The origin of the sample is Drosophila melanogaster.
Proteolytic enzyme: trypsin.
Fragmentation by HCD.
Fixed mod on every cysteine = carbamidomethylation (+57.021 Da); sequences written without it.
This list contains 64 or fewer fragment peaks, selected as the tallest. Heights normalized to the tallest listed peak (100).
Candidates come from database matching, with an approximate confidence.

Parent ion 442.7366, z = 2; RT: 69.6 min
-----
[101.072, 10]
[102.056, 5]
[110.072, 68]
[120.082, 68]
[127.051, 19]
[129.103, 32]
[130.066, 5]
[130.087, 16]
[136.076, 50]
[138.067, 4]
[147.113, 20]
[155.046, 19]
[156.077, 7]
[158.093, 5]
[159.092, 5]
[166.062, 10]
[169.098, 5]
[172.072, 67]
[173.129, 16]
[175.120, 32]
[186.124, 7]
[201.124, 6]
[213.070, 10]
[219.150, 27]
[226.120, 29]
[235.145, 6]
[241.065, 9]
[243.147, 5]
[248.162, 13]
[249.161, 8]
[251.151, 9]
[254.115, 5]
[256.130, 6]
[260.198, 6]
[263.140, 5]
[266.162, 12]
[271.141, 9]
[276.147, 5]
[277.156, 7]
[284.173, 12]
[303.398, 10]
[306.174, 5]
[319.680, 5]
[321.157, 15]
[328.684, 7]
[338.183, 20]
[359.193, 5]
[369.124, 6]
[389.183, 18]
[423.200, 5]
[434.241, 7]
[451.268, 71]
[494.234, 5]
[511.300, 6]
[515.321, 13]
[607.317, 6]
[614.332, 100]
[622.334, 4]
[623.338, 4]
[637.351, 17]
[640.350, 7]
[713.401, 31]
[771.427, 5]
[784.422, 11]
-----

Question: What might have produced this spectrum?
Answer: GNVYLYR (prob. 99%)

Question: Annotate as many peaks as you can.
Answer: 175.120 (y1) | 338.183 (y2) | 451.268 (y3) | 614.332 (y4) | 713.401 (y5) | 172.072 (b2) | 271.141 (b3) | 158.093 (y1-NH3) | 321.157 (y2-NH3) | 434.241 (y3-NH3) | 155.046 (b2-NH3) | 254.115 (b3-NH3) | 243.147 (a3) | 235.145 (internal-VY-CO) | 249.161 (internal-YL-CO) | 263.140 (internal-VY) | 277.156 (internal-YL) | 136.076 (imm(Y))

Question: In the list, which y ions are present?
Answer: y1, y2, y3, y4 and y5.